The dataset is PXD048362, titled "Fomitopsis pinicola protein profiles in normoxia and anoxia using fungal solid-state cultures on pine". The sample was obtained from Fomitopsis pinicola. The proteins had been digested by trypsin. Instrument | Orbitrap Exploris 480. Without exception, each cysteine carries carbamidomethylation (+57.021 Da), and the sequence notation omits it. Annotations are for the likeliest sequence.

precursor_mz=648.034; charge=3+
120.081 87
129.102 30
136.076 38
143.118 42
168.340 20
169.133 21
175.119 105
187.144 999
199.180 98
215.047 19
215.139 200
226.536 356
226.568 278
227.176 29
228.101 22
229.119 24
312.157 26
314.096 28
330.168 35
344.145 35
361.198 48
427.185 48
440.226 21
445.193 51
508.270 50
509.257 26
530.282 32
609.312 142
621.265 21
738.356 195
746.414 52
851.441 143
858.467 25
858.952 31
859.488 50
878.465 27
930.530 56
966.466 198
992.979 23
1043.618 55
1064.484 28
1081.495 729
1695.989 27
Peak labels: y1 = 175.119; y6 = 746.414; y7 = 859.488; y8 = 930.530; y9 = 1043.618; y15(2+) = 858.467; b2 = 227.176; a2 = 199.180
Ranking:
- LIDESIDILAISLDKQR: good
PTMs: none
Chemical formula: C85H148N22O29
Explained intensity: 10%
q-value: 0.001
Source protein: cysteine--tRNA ligase (FOMPIDRAFT_1113207, S8FU15)
Protein positions: 209-225
Order not shown by the fragments: D3-I8, S12-Q16
Probably mixed in: TLDDLETFWR (2+), giving b2 = 215.139; b3 = 330.168; y2 = 361.198; b4 = 445.193; y4 = 609.312; y5 = 738.356; y6 = 851.441; y7 = 966.466; y8 = 1081.495